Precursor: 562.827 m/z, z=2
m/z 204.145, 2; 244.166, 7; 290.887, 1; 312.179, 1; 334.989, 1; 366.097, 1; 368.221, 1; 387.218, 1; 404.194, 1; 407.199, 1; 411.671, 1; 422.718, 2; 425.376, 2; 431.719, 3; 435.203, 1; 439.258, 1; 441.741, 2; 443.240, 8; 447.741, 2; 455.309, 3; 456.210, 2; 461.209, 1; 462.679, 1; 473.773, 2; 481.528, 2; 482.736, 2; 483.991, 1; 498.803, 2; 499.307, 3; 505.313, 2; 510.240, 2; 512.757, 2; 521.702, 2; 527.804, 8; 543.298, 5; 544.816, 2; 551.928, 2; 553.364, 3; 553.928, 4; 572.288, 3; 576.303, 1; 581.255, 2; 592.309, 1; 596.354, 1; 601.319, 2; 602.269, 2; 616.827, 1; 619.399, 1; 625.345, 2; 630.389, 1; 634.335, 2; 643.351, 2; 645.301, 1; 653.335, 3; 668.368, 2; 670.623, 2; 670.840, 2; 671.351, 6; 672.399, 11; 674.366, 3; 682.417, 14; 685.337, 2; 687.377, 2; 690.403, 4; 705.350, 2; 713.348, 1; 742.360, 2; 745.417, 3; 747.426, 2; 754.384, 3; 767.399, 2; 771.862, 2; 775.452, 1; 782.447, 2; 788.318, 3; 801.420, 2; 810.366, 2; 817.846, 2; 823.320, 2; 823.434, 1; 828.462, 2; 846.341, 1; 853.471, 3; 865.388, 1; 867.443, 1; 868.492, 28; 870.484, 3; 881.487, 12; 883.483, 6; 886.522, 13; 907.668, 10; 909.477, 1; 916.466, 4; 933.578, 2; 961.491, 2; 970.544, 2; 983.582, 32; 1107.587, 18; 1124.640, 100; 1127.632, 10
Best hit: AGKWEVPLPK - firm, 99%
PTMs: none | Elemental formula: C54H85N13O13 | Share of listed intensity explained: 42% | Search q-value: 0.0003 | Protein: Ribosome biogenesis protein NSA2 homolog (NSA2, O95478) | Taxon: Homo sapiens | Precursor neutral mass: 1123.639 Da
Annotated peaks:
precursor	1124.64
y7	868.49
y6	682.42
b8	881.49
b4	443.24
y2	244.17
b6	671.35
b5	572.29
y5	553.36
b6-H2O	653.34
y8^2	498.80

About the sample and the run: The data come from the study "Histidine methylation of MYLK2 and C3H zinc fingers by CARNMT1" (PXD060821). Species in the dataset: Caenorhabditis elegans and Homo sapiens. The sample: strain: Flp-In T-REx 293 (HEK293-derived). Digestion of the proteins employed trypsin. The measurements were made on timsTOF Pro.